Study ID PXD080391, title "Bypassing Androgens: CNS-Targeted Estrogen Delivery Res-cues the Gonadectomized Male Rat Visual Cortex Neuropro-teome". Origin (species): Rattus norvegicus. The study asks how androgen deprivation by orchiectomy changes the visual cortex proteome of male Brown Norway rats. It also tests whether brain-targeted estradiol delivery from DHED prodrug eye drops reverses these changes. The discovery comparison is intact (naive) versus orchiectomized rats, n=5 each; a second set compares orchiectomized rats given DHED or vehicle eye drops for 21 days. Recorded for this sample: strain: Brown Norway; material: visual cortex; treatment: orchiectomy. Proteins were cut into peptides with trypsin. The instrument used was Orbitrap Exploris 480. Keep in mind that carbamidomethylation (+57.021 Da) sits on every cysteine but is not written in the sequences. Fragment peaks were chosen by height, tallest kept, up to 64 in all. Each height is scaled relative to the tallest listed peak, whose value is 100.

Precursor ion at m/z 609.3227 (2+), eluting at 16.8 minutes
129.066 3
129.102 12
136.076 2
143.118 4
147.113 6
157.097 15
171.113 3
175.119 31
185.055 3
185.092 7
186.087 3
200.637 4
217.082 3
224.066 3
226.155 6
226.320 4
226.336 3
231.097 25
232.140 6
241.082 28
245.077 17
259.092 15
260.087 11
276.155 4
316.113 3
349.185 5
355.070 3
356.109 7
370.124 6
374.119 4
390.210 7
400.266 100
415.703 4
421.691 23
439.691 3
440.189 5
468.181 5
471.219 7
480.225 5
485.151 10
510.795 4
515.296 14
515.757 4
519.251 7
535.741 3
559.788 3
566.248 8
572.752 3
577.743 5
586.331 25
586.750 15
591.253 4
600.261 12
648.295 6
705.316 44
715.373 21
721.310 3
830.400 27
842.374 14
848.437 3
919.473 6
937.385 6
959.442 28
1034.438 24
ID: VAQADSKIEEK, 0.90
Chemical formula: C51H88N14O20
Explained intensity: 6%
Bonds covered: 6 of 10
Protein: RALBP1 associated Eps domain containing 1 (Reps1, A0ABK0LDV5)
Protein positions: 670-680
Precursor neutral mass: 1216.631 Da
Stretches of unproven order: D5-E9
Matched peaks: 147.113: y1; 276.155: y2; 848.437: y7; 919.473: y8; 559.788: y10^2; 171.113: b2; 129.102: y1-H2O; 515.757: y9-NH3^2; 143.118: a2